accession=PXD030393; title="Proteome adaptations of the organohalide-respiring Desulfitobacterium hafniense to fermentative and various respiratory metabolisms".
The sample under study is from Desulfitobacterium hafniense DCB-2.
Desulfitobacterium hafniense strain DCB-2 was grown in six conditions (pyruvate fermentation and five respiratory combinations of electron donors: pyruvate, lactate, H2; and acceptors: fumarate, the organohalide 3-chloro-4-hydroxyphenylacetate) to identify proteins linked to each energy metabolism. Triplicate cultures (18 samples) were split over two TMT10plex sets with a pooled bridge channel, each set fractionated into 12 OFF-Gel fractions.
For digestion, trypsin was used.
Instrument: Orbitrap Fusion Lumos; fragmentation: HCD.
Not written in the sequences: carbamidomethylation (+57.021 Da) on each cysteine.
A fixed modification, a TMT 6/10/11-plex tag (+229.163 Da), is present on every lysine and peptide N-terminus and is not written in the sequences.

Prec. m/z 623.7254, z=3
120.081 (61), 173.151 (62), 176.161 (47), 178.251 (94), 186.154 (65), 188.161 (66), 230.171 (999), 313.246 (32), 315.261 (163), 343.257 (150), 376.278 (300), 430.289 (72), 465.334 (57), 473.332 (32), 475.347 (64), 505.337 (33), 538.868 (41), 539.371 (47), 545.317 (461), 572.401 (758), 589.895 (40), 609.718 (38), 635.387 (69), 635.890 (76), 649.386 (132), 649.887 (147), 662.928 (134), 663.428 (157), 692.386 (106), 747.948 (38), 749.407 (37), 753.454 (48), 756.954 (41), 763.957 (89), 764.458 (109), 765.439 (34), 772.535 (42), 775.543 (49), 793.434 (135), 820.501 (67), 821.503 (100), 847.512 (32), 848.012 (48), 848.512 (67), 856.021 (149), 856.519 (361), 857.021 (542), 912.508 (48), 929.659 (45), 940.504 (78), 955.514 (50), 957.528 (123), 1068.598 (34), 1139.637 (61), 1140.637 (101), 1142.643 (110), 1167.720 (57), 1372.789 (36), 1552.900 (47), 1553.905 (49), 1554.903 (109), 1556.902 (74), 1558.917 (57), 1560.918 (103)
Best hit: LSDFTFKPVK
Est. probability: 0.99
Lower-ranked matches: n/a
Chemical formula: C81[13C]12H148N15[15N]3O21 | Theoretical neutral mass: 1868.1380 Da | Precursor error: +8.7 ppm | Protein match: Putative cell wall binding repeat 2-containing protein (Dhaf_4483, B8FWI6) | Protein positions: 504-513 | Protein's organism: Desulfitobacterium hafniense | Measured neutral mass: 1868.154 Da | Cleavage: one end was not made by the enzyme | Order not fixed by the main ion series: none
Interpreted peaks: imm(F) at 120.081, intact tag at 230.171, a(1) at 315.261, b(1) at 343.257, y(1) at 376.278, b(2) at 430.289, y(4)++ at 465.334, y(2) at 475.347, y(5)++ at 538.868, y(5)++ isotope at 539.371, b(3) at 545.317, y(3) at 572.401, b(7)++ at 649.386, b(7)++ isotope at 649.887, y(7)++ at 662.928, y(7)++ isotope at 663.428, b(4) at 692.386, FTFK internal at 753.454, y(9)++ at 763.957, y(9)++ isotope at 764.458, a(5) at 765.439, b(5) at 793.434, a(6) at 912.508, y(4) at 929.659, b(6) at 940.504